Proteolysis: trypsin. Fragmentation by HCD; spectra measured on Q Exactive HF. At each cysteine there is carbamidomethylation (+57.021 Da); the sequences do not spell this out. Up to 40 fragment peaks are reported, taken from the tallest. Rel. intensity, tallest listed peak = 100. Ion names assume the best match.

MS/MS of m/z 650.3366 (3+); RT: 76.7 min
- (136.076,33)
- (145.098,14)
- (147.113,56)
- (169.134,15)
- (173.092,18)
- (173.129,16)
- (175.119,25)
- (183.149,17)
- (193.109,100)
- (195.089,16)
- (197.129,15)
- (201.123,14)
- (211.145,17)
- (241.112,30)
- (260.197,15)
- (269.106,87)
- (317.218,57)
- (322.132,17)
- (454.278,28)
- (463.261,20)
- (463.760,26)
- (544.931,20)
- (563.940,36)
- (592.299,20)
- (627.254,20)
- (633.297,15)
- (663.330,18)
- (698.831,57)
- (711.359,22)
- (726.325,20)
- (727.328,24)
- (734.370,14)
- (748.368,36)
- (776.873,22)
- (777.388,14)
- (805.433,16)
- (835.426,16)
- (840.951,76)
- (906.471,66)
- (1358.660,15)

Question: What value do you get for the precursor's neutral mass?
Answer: 1947.988 Da, obtained as 3 × (m/z − 1.00728).

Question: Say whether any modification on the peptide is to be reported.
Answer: Nope.

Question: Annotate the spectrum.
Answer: 147.113 = y1 | 260.197 = y2 | 317.218 = y3 | 454.278 = y4 | 805.433 = y14^2+ | 840.951 = y15^2+ | 906.471 = y16^2+ | 269.106 = b2 | 698.831 = b12^2+ | 748.368 = b13^2+ | 322.132 = b3-H2O | 241.112 = a2 | 173.129 = int. TV-CO | 195.089 = int. HG | 201.123 = int. TV

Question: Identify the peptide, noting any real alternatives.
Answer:
1) HMAEETVDRVVEVHGLK - very high, 99%
Likely also present: CHDTLVVDTATAAATSGEK [z=3] - 627.254 = b5 | 663.330 = y7 | 726.325 = b6 | 734.370 = y8